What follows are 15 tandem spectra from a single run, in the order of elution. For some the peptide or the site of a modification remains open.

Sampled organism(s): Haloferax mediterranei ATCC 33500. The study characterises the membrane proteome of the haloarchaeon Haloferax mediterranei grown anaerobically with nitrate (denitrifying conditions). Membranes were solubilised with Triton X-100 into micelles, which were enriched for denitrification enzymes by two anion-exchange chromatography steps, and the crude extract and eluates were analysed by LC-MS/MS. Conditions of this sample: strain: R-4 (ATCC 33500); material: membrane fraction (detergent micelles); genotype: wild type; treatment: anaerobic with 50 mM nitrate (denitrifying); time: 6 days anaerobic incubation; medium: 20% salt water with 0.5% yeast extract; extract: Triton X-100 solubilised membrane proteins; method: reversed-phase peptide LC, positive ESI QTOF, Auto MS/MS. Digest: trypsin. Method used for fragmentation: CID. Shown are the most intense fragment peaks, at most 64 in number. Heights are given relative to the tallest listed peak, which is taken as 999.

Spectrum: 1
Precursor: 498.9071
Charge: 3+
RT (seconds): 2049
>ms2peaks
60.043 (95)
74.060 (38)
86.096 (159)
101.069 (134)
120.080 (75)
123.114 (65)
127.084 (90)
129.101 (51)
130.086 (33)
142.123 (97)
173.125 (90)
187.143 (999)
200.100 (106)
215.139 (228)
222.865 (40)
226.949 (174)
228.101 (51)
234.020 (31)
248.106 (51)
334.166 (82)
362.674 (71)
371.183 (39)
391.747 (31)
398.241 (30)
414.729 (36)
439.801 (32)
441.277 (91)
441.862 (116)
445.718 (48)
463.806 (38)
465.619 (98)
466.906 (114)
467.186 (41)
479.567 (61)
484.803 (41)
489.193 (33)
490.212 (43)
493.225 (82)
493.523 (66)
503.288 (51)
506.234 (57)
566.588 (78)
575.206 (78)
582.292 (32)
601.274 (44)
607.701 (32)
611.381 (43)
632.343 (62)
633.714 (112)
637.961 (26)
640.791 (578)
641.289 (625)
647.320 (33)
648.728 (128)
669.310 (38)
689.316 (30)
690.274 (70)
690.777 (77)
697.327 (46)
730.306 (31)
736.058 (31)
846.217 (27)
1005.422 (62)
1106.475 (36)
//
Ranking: unassigned

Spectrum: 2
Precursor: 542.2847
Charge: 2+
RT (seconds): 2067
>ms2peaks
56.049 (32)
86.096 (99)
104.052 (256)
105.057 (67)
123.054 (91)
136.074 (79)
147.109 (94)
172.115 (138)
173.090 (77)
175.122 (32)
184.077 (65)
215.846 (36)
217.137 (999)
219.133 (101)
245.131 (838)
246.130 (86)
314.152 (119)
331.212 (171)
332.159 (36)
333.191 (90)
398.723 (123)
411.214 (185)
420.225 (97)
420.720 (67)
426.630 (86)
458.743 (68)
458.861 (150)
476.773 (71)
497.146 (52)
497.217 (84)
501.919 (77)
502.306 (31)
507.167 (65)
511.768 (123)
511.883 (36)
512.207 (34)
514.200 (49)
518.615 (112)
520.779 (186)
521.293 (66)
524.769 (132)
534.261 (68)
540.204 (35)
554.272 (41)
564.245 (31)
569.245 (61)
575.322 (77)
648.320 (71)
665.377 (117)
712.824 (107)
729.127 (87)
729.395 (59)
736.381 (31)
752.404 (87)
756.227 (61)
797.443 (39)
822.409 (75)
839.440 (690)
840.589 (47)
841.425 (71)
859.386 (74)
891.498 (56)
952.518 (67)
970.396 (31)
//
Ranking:
  MISSYK[+43.0058]GVR (prob. 85%)
Elemental formula: C46H78N14O14S
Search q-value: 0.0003
Order not shown by the fragments: G7-V8
Interpreted peaks:
imm L/I: 86.096
imm M: 104.052
imm Y: 136.074
y1: 175.122
a2: 217.137
b2: 245.131
b3-H2O: 314.152
y3: 331.212
b3: 332.159
y5++: 333.191
y7-H2O++: 411.214
y7++: 420.225
y8++: 476.773
y4: 502.306
b5-H2O: 564.245
y5: 665.377
y6: 752.404
y7-NH3: 822.409
y7: 839.440
y8: 952.518

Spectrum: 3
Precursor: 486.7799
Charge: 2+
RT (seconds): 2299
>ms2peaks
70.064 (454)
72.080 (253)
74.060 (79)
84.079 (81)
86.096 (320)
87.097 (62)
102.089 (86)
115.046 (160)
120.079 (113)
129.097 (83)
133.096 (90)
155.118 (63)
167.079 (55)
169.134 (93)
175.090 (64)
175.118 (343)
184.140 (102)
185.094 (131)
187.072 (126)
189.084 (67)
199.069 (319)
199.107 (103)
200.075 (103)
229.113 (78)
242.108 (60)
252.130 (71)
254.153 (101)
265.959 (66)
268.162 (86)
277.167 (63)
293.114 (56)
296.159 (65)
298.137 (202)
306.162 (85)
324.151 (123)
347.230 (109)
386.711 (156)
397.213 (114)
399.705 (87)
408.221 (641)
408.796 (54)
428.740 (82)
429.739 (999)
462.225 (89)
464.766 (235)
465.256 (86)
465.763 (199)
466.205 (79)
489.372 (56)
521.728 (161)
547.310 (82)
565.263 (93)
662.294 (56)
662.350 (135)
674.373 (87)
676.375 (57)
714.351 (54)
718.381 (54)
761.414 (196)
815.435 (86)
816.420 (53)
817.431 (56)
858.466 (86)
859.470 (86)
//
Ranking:
  IPVDSTALR via the M+1 peak (prob. 99%)
Elemental formula: C42H74N12O14
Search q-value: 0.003
Order not shown by the fragments: S5-L8
Interpreted peaks:
imm P: 70.064
imm V: 72.080
imm T: 74.060
imm L/I: 86.096
y1: 175.118
y8++: 429.739
y5: 547.310
y6: 662.350
y7: 761.414
y8: 858.466
y8 13C: 859.470

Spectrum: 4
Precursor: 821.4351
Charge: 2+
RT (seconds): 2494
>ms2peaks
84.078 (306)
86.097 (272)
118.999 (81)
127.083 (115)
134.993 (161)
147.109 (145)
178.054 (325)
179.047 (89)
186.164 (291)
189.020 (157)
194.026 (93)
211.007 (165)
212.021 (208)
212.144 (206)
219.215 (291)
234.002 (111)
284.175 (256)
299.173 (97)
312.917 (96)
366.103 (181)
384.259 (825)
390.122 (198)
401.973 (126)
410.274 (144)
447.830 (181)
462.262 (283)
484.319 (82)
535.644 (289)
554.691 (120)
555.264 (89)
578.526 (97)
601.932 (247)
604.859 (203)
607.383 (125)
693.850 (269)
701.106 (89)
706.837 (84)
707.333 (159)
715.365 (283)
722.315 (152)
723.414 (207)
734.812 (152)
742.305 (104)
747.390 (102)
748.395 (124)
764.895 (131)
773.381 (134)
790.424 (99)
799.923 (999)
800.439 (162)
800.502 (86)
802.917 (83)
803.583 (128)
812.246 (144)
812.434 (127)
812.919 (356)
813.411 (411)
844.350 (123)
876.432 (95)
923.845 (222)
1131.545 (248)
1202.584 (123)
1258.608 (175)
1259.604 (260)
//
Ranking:
  LVK[+43.0058]GAYDEPASIAHK (prob. 90%)
Elemental formula: C73H116N20O23
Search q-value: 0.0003
Order not shown by the fragments: G4-D7, P9-A13
Interpreted peaks:
imm L/I: 86.097
y2: 284.175
b3: 384.259
y13-NH3++: 706.837
y13++: 715.365
y7: 723.414
b14++: 748.395
y14++: 764.895
b7-NH3: 773.381
b7: 790.424
precursor-H2O++: 812.434
precursor-NH3++: 812.919
y12: 1258.608
y12 13C: 1259.604

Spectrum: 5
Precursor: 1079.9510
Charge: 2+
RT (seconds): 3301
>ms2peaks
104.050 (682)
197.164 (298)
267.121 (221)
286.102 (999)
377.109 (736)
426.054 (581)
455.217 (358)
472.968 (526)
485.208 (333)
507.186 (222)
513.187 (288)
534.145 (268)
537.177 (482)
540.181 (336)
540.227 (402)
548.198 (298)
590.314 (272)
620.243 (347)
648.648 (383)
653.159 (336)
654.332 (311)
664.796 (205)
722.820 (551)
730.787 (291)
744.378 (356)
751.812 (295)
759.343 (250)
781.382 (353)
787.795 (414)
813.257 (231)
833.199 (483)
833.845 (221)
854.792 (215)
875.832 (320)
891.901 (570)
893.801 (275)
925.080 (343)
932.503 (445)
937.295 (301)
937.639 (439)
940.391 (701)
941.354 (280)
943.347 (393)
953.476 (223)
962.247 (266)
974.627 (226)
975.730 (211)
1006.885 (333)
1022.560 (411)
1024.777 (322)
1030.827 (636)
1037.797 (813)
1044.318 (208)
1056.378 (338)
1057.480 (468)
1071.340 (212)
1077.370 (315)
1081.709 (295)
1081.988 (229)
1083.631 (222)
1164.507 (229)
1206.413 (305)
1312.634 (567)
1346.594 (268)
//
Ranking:
  TC[+57.0215]DYSGEEIEPGTGTMYVK + a sodium ion in place of a proton (+21.982 Da) (site open) (prob. 35%)
Interpreted peaks:
imm M: 104.050
b3: 377.109
b4: 540.181
y12-H2O++: 664.796
y7-H2O: 781.382
b7: 813.257
y16++: 891.901
y17-H2O++: 940.391
y9: 953.476
b9: 1077.370
b10: 1206.413
y12: 1346.594

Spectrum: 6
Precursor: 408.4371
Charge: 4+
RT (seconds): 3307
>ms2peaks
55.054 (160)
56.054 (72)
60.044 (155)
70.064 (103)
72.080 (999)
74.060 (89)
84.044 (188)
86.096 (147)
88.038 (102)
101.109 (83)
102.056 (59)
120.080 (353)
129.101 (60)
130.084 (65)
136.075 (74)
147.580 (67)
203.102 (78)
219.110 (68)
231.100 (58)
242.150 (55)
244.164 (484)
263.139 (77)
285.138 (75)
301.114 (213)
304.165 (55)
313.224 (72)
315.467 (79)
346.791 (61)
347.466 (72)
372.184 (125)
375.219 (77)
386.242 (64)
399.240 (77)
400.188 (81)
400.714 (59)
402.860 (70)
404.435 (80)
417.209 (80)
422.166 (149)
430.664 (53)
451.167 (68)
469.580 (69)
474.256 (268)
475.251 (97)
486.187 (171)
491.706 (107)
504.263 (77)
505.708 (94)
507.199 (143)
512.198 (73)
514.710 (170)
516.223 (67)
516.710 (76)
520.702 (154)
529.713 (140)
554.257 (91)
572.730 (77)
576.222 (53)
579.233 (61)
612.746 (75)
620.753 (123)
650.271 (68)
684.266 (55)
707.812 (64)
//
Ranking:
  FAIGVDSDQSVTEPK, carrying a calcium ion in place of two protons (+37.947 Da) at an undetermined site (prob. 40%)
Interpreted peaks:
imm S: 60.044
imm P: 70.064
imm V: 72.080
y1++: 74.060
imm E-H2O: 84.044
imm L/I: 86.096
imm D: 88.038
imm E: 102.056
imm F: 120.080
y1-H2O: 129.101
y1-NH3: 130.084
b2: 219.110
int AIG: 242.150
y2: 244.164
y4: 474.256
y9-H2O++: 505.708
y9++: 514.710
y11-H2O++: 612.746
y12++: 650.271

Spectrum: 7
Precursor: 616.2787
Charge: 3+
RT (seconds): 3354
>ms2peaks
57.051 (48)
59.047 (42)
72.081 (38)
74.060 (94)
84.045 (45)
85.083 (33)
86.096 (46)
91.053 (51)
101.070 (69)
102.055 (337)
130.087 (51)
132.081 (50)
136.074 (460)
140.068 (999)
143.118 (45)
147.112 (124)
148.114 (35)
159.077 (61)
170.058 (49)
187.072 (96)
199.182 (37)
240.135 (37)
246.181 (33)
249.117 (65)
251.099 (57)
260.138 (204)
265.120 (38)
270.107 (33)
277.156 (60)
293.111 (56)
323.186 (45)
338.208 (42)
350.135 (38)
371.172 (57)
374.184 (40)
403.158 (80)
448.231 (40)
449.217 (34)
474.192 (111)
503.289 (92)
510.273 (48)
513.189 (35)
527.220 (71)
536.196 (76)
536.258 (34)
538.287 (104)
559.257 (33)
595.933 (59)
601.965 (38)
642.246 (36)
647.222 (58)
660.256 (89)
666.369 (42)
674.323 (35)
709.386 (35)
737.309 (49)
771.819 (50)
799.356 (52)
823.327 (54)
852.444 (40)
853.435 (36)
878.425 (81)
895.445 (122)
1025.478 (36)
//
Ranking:
  TWDAADYEGEK[+43.0058]EYVK (prob. 90%)
Elemental formula: C82H115N19O30
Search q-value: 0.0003
Order not shown by the fragments: T1-D3, A5-D6, G9-E10, E12-Y13
Interpreted peaks:
imm V: 72.081
y1++: 74.060
imm E-H2O: 84.045
imm E: 102.055
y1-NH3: 130.087
imm Y: 136.074
y1: 147.112
y1 13C: 148.114
y2: 246.181
a2: 260.138
int ADY: 350.135
b3: 403.158
y7++: 448.231
b4: 474.192
b5-H2O: 527.220
y4: 538.287
b6-H2O: 642.246
b6: 660.256
y5: 709.386
y13-NH3++: 771.819
b7: 823.327
y7-NH3: 878.425
y7: 895.445

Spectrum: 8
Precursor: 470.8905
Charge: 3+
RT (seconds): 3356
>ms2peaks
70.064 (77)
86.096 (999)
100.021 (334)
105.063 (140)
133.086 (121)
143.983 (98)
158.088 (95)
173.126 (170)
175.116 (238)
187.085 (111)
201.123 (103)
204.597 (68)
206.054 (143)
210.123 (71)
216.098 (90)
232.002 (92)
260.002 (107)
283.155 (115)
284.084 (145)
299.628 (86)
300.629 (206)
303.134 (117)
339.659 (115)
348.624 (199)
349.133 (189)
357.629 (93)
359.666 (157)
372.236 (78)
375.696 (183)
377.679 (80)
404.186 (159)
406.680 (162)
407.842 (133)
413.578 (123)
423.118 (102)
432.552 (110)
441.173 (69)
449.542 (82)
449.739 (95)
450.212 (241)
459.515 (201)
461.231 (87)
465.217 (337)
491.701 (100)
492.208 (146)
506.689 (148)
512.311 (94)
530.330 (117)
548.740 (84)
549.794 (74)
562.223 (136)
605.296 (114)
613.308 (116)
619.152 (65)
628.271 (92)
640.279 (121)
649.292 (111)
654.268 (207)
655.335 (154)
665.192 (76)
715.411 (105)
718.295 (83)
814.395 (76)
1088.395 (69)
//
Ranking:
  LSNLDDANEIIR with a calcium ion in place of two protons (+37.947 Da) (unlocalised) (prob. 65%)
Interpreted peaks:
imm L/I: 86.096
a2: 173.126
y1: 175.116
b2: 201.123
y10+++: 404.186
precursor-NH3+++: 465.217
y8++: 492.208
y4: 530.330
y11-H2O++: 640.279
y11++: 649.292
y6: 715.411

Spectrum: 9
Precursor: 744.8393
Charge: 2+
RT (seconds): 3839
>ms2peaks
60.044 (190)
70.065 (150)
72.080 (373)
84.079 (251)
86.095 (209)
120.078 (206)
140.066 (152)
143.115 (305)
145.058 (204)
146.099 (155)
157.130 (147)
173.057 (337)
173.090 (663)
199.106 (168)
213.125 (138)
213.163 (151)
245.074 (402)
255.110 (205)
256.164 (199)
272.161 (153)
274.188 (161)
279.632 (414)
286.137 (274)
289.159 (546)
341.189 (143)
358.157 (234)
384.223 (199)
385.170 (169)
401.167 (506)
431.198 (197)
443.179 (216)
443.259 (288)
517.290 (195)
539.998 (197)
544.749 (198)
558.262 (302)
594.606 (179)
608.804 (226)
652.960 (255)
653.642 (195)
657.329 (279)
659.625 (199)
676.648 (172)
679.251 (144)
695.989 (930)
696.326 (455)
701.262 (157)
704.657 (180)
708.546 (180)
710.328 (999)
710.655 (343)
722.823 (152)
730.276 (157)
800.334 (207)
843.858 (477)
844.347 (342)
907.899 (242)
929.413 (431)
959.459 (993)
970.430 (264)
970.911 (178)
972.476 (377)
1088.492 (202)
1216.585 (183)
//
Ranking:
  [+43.0058]-ELDEPTDEWGVR (prob. 85%)
Elemental formula: C63H93N17O25
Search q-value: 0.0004
Order not shown by the fragments: P5-E8, W9-G10, V11-R12
Interpreted peaks:
imm P: 70.065
imm V: 72.080
imm L/I: 86.095
a1: 145.058
b1: 173.057
y2: 274.188
b2: 286.137
b3: 401.167
int DEPT: 443.179
y4: 517.290
y9++: 544.749
y8: 959.459
y9: 1088.492

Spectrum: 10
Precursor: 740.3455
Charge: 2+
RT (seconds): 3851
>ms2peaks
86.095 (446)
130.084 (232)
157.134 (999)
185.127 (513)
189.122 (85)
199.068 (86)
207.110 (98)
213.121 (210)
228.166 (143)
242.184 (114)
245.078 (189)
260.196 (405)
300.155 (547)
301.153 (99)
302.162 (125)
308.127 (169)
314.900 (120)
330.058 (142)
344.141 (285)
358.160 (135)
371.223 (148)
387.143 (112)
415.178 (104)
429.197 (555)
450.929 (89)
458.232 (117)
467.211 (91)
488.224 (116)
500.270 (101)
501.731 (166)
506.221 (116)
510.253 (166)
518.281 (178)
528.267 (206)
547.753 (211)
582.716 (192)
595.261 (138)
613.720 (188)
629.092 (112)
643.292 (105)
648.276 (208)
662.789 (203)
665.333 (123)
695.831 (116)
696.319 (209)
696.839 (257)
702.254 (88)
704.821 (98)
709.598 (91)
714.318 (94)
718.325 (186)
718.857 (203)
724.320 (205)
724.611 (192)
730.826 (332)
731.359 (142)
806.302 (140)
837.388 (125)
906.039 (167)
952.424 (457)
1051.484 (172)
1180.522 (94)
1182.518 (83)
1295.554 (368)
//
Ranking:
  ALDEVN[+0.9840]DGFEELK (prob. 99%)
Elemental formula: C64H98N14O26
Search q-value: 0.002
Order not shown by the fragments: D7-F9, L12-K13
Interpreted peaks:
imm L/I: 86.095
y1-NH3: 130.084
a2: 157.134
b2: 185.127
y2-H2O: 242.184
int DE: 245.078
y2: 260.196
b3: 300.155
int DEV: 344.141
int LDE: 358.160
y3-H2O: 371.223
b4: 429.197
y4-H2O: 500.270
b5-H2O: 510.253
y4: 518.281
b5: 528.267
b6: 643.292
y11++: 648.276
y12-H2O++: 695.831
y12-NH3++: 696.319
y12++: 704.821
y7: 837.388
y8: 952.424
y9: 1051.484
y10: 1180.522
y11: 1295.554

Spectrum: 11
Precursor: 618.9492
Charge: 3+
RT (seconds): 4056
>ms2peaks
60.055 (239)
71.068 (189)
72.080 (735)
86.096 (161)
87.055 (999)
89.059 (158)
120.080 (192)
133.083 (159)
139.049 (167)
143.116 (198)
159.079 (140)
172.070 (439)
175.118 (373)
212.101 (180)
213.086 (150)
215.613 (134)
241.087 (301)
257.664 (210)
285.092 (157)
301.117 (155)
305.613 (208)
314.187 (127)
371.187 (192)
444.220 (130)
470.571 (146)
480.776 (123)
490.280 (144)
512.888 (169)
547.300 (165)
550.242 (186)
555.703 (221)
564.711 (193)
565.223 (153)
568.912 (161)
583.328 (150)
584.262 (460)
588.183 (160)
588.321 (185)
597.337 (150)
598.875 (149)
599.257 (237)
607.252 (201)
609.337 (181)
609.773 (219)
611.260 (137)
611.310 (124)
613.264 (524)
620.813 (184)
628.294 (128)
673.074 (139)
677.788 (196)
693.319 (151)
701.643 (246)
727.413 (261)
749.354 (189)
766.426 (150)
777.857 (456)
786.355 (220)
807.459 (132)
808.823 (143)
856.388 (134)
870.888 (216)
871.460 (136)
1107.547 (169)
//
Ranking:
  NGEGIEAFQGSPVENLR, carrying a calcium ion in place of two protons (+37.947 Da) at an undetermined site (prob. 30%)
Interpreted peaks:
imm V: 72.080
imm L/I: 86.096
a1: 87.055
imm F: 120.080
b2: 172.070
y1: 175.118
b3: 301.117
precursor-NH3+++: 613.264
y6: 727.413
y13++: 749.354
y14++: 777.857
y16++: 870.888
y8: 871.460

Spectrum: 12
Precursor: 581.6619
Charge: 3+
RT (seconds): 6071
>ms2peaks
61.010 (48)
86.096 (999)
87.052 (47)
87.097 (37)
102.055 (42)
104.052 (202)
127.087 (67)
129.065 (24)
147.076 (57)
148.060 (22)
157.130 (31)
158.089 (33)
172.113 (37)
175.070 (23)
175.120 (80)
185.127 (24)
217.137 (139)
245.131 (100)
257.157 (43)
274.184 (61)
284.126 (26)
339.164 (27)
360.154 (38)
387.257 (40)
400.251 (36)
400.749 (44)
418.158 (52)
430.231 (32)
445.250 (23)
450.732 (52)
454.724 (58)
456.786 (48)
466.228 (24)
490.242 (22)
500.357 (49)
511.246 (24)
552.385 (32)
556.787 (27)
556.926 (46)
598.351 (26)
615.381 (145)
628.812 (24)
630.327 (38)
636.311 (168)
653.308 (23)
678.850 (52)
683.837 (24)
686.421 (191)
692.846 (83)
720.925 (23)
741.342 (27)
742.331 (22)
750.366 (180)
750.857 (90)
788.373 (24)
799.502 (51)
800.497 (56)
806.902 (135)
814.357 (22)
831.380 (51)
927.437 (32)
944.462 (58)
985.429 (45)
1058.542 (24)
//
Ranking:
  SSELNK[+43.0058]ELLADLIVR (prob. 70%)
  [+43.0058]-SSELNKELLADLIVR (prob. 15%)
Interpreted peaks (top candidate):
imm L/I: 86.096
imm L/I 13C: 87.097
imm E: 102.055
a2: 147.076
y1-NH3: 158.089
b2: 175.070
y1: 175.120
int LA: 185.127
y2-NH3: 257.157
y2: 274.184
y7++: 400.251
y8++: 456.786
y4: 500.357
y5-NH3: 598.351
y5: 615.381
b12++: 678.850
y6: 686.421
y7: 799.502
b7-NH3: 814.357
b7: 831.380
b8-NH3: 927.437
b8: 944.462

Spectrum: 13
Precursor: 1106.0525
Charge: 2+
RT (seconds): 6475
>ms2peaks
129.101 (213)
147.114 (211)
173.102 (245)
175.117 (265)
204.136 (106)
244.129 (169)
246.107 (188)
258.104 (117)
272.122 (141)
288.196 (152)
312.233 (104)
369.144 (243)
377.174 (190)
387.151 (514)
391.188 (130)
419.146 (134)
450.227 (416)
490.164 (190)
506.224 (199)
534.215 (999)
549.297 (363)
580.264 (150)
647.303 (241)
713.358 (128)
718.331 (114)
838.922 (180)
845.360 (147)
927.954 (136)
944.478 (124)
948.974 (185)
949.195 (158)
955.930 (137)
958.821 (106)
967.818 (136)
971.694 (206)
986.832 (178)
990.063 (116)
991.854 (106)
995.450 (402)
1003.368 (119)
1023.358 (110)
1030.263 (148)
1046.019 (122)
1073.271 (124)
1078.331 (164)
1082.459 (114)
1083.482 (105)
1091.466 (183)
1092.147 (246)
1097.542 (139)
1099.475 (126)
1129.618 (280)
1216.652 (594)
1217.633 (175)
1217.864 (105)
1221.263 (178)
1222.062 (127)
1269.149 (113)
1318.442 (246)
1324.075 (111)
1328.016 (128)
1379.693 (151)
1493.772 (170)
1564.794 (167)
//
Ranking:
  [+27.9949]-TAADFLANYSPEQILVTSSR (prob. 85%)
Elemental formula: C97H151N25O34
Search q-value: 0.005
Order not shown by the fragments: T1-A3, P11-L15, T17-S19
Interpreted peaks:
y1: 175.117
a3: 244.129
b3: 272.122
b4-H2O: 369.144
b4: 387.151
y4: 450.227
a5: 506.224
b5: 534.215
y5: 549.297
b6: 647.303
b7: 718.331
b9: 995.450
b10: 1082.459
precursor-NH3++: 1097.542
y10: 1129.618
y11: 1216.652
y12: 1379.693
y13: 1493.772
y14: 1564.794

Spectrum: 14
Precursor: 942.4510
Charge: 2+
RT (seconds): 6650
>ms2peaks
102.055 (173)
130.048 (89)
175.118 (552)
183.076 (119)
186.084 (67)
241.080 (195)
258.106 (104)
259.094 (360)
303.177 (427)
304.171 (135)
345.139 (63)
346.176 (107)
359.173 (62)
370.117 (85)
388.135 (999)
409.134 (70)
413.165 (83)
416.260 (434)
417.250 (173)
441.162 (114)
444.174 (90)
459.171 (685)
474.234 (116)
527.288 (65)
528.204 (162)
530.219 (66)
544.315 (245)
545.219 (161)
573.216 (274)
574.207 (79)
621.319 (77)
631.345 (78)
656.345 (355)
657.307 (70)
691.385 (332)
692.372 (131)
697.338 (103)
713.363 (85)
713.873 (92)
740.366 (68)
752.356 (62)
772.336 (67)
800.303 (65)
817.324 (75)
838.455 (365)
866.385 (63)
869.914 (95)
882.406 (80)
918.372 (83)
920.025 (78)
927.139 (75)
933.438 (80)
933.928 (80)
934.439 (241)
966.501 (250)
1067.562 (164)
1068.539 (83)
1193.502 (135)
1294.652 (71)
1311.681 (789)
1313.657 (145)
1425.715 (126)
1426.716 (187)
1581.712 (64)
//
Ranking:
  [+43.0058]-SEQANPFTQFFQLQR (prob. 30%)
Interpreted peaks:
imm E: 102.055
y1: 175.118
int EQ: 258.106
y2: 303.177
int PFT: 346.176
y3: 416.260
b4-H2O: 441.162
int PFTQ: 474.234
y4-NH3: 527.288
y4: 544.315
b5: 573.216
y10++: 656.345
y5: 691.385
y11++: 713.363
y12-NH3++: 740.366
b7-NH3: 800.303
y6: 838.455
b8: 918.372
precursor-H2O++: 933.438
precursor-NH3++: 933.928
y7: 966.501
y8: 1067.562
b10: 1193.502
y10-NH3: 1294.652
y10: 1311.681
y11: 1425.715
y11 13C: 1426.716
b13: 1581.712

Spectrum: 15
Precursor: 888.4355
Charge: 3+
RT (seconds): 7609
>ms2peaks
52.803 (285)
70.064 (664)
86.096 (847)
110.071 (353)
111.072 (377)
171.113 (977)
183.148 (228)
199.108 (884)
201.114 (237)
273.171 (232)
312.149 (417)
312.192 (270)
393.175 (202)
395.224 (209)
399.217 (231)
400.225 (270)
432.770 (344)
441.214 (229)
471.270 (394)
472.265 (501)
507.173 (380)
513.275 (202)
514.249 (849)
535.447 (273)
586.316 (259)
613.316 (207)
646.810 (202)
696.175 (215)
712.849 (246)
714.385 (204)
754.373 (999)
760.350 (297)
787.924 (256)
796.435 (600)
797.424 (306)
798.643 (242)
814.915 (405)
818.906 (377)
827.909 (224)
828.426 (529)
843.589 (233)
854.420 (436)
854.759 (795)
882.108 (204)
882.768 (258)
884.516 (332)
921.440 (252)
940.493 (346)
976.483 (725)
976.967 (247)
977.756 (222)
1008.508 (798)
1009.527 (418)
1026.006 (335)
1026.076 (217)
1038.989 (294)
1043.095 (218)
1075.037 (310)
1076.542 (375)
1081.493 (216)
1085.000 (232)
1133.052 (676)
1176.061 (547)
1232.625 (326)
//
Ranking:
  TPLSDVVLDMVAEHFPDPLDAQPR via the M+1 peak (prob. 50%)
Interpreted peaks:
imm P: 70.064
imm L/I: 86.096
imm H: 110.071
a2: 171.113
b2: 199.108
b3: 312.192
b4: 399.217
y3: 400.225
y4: 471.270
b5: 514.249
b6: 613.316
y11++: 646.810
b14++: 754.373
y7: 796.435
b15-H2O++: 818.906
b15++: 827.909
y23+++: 854.420
y23+++ 13C: 854.759
precursor-H2O+++: 882.108
b9: 940.493
y9: 1008.508
y19++: 1075.037
y21++: 1176.061
y22++: 1232.625